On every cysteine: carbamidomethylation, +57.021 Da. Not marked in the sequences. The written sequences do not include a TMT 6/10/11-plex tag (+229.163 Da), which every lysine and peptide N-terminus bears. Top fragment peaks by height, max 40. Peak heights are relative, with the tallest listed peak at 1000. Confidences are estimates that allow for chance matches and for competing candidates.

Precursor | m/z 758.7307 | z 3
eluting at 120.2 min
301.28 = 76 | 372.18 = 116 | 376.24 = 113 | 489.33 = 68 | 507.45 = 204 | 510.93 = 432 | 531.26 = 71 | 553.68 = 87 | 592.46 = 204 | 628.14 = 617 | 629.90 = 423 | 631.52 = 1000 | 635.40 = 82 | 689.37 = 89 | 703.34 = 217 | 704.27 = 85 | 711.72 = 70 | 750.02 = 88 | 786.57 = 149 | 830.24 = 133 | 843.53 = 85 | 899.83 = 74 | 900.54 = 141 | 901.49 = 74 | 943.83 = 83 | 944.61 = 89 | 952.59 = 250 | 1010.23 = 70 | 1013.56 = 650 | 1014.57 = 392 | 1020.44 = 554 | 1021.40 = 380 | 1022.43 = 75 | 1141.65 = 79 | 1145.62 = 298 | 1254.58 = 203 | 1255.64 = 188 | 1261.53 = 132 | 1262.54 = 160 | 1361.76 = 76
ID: VGVSGDVGLP(ox)GAP(ox)GFP(ox)GVAGMR (0.35)
Precursor neutral mass: 2273.170 Da
Interpreted peaks:
301.28 = 76 (a1) | 372.18 = 116 (?) | 376.24 = 113 (?) | 489.33 = 68 (?) | 507.45 = 204 (b9++) | 510.93 = 432 (y10++) | 531.26 = 71 (?) | 553.68 = 87 (?) | 592.46 = 204 (b11++) | 628.14 = 617 (b12++) | 629.90 = 423 (?) | 631.52 = 1000 (y13++) | 635.40 = 82 (?) | 689.37 = 89 (?) | 703.34 = 217 (y7) | 704.27 = 85 (y7 iso1) | 711.72 = 70 (?) | 750.02 = 88 (?) | 786.57 = 149 (b15++) | 830.24 = 133 (?) | 843.53 = 85 (?) | 899.83 = 74 (?) | 900.54 = 141 (b8) | 901.49 = 74 (b8 iso1) | 943.83 = 83 (?) | 944.61 = 89 (?) | 952.59 = 250 (?) | 1010.23 = 70 (?) | 1013.56 = 650 (b9) | 1014.57 = 392 (b9 iso1) | 1020.44 = 554 (y10) | 1021.40 = 380 (y10 iso1) | 1022.43 = 75 (?) | 1141.65 = 79 (?) | 1145.62 = 298 (?) | 1254.58 = 203 (b12) | 1255.64 = 188 (b12 iso1) | 1261.53 = 132 (y13) | 1262.54 = 160 (?) | 1361.76 = 76 (?)

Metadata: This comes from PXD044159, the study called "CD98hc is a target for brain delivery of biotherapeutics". Organism of origin: Homo sapiens. Digested with trypsin. MS2 spectra: CID, acquired on Orbitrap Fusion. MS2 resolution: low (0.5 m/z tolerance).